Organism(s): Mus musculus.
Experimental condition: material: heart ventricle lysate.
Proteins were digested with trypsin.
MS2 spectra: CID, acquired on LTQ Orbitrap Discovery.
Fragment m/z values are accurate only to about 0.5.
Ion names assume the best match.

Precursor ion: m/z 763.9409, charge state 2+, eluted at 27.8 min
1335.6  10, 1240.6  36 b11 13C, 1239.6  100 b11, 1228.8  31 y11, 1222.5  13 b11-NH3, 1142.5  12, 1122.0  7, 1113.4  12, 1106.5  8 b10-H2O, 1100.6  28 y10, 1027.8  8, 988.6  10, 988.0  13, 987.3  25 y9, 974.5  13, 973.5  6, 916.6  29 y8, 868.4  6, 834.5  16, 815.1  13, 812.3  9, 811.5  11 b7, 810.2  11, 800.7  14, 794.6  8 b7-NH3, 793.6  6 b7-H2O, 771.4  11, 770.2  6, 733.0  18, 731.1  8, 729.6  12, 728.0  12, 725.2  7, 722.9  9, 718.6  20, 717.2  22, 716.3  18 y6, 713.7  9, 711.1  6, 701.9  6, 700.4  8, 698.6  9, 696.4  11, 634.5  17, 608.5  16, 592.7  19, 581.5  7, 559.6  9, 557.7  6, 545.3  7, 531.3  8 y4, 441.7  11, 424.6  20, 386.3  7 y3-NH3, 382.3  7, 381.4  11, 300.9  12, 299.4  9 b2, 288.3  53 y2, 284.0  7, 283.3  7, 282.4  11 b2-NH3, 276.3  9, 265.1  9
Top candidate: [Carbamidomethyl]-LKQLAAEQGKDIR (0.70)
Measured neutral mass: 1525.867 Da